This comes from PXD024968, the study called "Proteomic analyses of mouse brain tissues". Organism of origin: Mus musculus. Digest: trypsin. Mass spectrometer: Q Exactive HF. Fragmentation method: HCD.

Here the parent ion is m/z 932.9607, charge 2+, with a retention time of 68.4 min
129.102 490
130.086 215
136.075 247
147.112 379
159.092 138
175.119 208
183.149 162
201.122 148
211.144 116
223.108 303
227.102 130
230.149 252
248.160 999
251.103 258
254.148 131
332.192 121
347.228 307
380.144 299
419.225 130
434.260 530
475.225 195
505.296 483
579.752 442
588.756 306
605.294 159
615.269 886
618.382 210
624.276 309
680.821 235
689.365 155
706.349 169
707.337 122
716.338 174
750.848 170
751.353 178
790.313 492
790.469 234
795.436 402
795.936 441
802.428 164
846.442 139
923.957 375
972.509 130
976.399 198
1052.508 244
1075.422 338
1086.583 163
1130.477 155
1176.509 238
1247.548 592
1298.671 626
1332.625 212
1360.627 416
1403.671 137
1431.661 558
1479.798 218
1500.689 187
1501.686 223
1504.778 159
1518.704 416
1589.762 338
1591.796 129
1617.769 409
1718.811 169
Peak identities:
147.112: y1
248.160: y2
347.228: y3
434.260: y4
505.296: y5
618.382: y6
790.469: y8
795.436: y15^2
790.313: b7
976.399: b8
1176.509: b10
588.756: b10^2
1247.548: b11
624.276: b11^2
1360.627: b12
680.821: b12^2
1431.661: b13
716.338: b13^2
1518.704: b14
1617.769: b15
1718.811: b16
129.102: y1-H2O
130.086: y1-NH3
230.149: y2-H2O
579.752: b10-H2O^2
615.269: b11-H2O^2
707.337: b13-H2O^2
1500.689: b14-H2O
1501.686: b14-NH3
750.848: b14-H2O^2
1403.671: a13
1589.762: a15
923.957: precursor-H2O^2
201.122: internal VT
159.092: imm W
751.353: b14-H2O^2 iso1
795.936: y15^2 iso1
Likeliest peptide: C[+57.0215]DVSRGDWVTALASVTK
ID confidence: very high
Modified residues: carbamidomethylation on C1
Explained intensity: 70%
Protein match: Titin (Ttn, A2ASS6)
Protein positions: 20821-20837
Organism: Mus musculus
Observed mass: 1863.907 Da
Stretches of unproven order: C1-D2, V3-D7